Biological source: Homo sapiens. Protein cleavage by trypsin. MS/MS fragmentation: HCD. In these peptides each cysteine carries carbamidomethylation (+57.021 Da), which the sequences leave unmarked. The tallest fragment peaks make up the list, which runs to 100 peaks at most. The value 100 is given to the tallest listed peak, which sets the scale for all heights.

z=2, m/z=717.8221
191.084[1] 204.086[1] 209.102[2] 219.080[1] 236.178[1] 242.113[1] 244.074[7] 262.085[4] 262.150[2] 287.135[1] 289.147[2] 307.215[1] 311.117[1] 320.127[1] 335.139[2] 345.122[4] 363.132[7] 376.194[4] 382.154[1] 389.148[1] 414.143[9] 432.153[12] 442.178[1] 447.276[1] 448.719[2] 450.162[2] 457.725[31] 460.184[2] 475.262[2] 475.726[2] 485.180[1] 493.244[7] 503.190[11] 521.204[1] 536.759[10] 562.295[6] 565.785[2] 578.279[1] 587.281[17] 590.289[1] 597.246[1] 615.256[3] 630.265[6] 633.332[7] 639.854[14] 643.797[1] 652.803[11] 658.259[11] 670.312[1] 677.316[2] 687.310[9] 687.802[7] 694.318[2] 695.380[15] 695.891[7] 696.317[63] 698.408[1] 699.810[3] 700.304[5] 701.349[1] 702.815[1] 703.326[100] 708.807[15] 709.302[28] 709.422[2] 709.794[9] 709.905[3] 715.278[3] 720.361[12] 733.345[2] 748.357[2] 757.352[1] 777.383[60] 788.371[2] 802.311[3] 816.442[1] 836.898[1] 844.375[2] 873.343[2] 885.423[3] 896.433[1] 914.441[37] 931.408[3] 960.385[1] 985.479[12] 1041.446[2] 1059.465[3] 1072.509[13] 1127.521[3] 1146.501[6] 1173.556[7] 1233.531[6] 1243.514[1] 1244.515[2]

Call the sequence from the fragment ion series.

The precursor has m/z 717.8221 and charge 2+, which gives a neutral mass of 1433.630 Da.

y ions in order from the C-terminus, measured from water plus a proton (19.018):
y2 262.150: +243.132 = possibly D + K, or R + S
y3 376.194: +114.044 = N
y4 475.262: +99.068 = V
y5 562.295: +87.033 = S
y6 633.332: +71.037 = A
y7 720.361: +87.029 = S
y8 777.383: +57.022 = G
y9 914.441: +137.058 = H
y10 985.479: +71.038 = A
y11 1072.509: +87.030 = S
y12 1173.556: +101.047 = T
Mass difference, last y ion to MH+: 261.08 = possibly C(+57.02) + T, or M(+15.99) + N

b series, reading in from the N-terminus, initial value a proton (1.007):
b2 262.085: +261.078 = possibly C(+57.02) + T, or M(+15.99) + N
b3 363.132: +101.047 = T
b4 450.162: +87.030 = S
b5 521.204: +71.042 = A
b6 658.259: +137.055 = H
b7 715.278: +57.019 = G
b8 802.311: +87.033 = S
b9 873.343: +71.032 = A
b10 960.385: +87.042 = S

From these steps alone: [gap 261.078]TSAHGSASVN[gap 243.132].

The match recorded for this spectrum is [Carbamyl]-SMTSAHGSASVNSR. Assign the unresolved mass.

261.078 = [Carbamyl]-SM (calculated 261.078)
243.132 = SR (calculated 243.133)
Peptide mass: 1433.632 Da (calculated).

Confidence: 99%
Assignments: 209.102 = internal AH; 244.074 = b2-H2O; 262.085 = b2; 262.150 = y2; 320.127 = internal MTS; 335.139 = a3; 345.122 = b3-H2O; 363.132 = b3; 376.194 = y3; 432.153 = b4-H2O; 448.719 = y9-H2O(2+); 450.162 = b4; 457.725 = y9(2+); 475.262 = y4; 493.244 = y10(2+); 503.190 = b5-H2O; 521.204 = b5; 536.759 = y11(2+); 562.295 = y5; 578.279 = y12-H2O(2+); 587.281 = y12(2+); 630.265 = a6; 633.332 = y6; 643.797 = y13-H2O(2+); 652.803 = y13(2+); 658.259 = b6; 709.302 = prec-NH3(2+); 715.278 = b7; 720.361 = y7; 777.383 = y8; 802.311 = b8; 873.343 = b9; 896.433 = y9-H2O; 914.441 = y9; 960.385 = b10; 985.479 = y10; 1041.446 = b11-H2O; 1072.509 = y11; 1173.556 = y12